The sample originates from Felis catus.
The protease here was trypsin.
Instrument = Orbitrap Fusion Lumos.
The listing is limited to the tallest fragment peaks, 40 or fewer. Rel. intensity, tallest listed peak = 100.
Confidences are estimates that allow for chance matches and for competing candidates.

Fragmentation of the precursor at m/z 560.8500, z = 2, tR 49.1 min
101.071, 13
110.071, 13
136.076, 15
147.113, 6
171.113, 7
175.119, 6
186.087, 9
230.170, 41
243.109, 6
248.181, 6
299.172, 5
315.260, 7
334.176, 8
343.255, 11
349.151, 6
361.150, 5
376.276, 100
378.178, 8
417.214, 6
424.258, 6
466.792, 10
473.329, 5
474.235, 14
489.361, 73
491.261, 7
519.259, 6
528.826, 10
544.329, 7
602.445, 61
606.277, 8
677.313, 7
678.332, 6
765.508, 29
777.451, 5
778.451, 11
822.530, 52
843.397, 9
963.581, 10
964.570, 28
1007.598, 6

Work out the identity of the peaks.
y(1) (376.276), y(2) (489.361), y(3) (602.445), y(4) (765.508), y(5) (822.530), b(2) (171.113), b(3) (299.172), b(5) (519.259), a(5) (491.261), internal GQ (186.087), internal GQG (243.109), internal GYL (334.176), internal QGY (349.151), Q immonium (101.071), Y immonium (136.076), cleaved tag (230.170)

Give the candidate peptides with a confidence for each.
1. IGQGYLIK(+229.16) [0.99]

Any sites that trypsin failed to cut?
None present.

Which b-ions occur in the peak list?
b2, b3 and b5.

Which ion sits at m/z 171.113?
m/z 171.113 = b(2); the first 2 residues (IG), charge 1+.